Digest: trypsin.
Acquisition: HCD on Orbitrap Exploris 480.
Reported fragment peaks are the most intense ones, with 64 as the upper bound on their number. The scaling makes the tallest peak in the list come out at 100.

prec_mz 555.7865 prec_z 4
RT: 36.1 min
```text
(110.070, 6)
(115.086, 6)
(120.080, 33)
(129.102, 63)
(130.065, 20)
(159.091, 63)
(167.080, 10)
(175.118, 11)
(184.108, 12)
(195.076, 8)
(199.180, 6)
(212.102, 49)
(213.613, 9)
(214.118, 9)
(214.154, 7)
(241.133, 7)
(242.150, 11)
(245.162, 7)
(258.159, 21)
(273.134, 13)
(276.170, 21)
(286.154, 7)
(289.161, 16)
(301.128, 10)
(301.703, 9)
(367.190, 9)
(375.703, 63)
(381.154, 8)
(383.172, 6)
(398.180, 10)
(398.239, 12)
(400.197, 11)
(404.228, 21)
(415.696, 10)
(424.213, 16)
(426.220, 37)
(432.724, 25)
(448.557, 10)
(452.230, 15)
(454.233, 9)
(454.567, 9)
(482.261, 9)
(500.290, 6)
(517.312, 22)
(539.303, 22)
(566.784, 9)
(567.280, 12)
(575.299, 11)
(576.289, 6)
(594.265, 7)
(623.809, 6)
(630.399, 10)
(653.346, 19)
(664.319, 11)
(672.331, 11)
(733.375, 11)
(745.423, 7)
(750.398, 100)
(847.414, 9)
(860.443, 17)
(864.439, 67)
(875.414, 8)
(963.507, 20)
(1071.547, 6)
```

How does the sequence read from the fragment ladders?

The precursor at m/z 555.7865, charge 4+, has a neutral mass of 2219.117 Da.

Starting from water plus a proton (19.018), the y series reads from the C-terminus:
y1 175.118: +156.100 = R
y2 289.161: +114.043 = N
y3 426.220: +137.059 = H
y4 539.303: +113.083 = L/I
y5 653.346: +114.043 = N
y6 750.398: +97.052 = P
y7 864.439: +114.041 = N
y8 963.507: +99.068 = V
From the end of the y ladder to the whole peptide (MH+): 1256.62 = a gap, not read here

Reading the b ions from the N-terminus, with a proton (1.007) as the start:
b2 276.170: +275.163 = possibly F + K (order not shown)
b3 404.228: +128.058 = Q
b4 517.312: +113.084 = L/I
b5 630.399: +113.087 = L/I
b6 745.423: +115.024 = D
b7 860.443: +115.020 = D
b9 1071.547: +211.104 = possibly N + P (order not shown)

Across the two ladders, b 1071.547 to the complement of y 963.507: 186.08 = W

From these steps alone: [gap 275.163]QLLDD[gap 211.104]WVNPNLHNR. L = Leu or Ile.

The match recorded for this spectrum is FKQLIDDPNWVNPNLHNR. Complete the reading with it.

Gap 275.163 -> FK (275.163)
Gap 211.104 -> PN (211.096)
Total: 2219.124 Da calculated, 2219.117 Da from the precursor.

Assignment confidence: 95%
Annotation:
immonium H: 110.070
immonium F: 120.080
immonium W: 159.091
y1: 175.118
int(PN-CO): 184.108
int(PN): 212.102
y3++: 213.613
int(VN): 214.118
int(QL-CO): 214.154
int(QL): 242.150
b2-H2O: 258.159
int(NW-CO): 273.134
b2: 276.170
int(WV): 286.154
y2: 289.161
int(NW): 301.128
y6-NH3++: 367.190
y6++: 375.703
int(PNW): 398.180
int(NWV): 400.197
b3: 404.228
y7-NH3++: 424.213
y3: 426.220
y7++: 432.724
y11+++: 454.233
y11+++ 13C: 454.567
y8++: 482.261
b4-NH3: 500.290
b4: 517.312
y4: 539.303
y9-NH3++: 566.784
y9-NH3++ 13C: 567.280
y9++: 575.299
int(PNLHN): 576.289
y10-NH3++: 623.809
b5: 630.399
y5: 653.346
y11-NH3++: 672.331
y6-NH3: 733.375
b6: 745.423
y6: 750.398
y7-NH3: 847.414
b7: 860.443
y7: 864.439
y8: 963.507
b9: 1071.547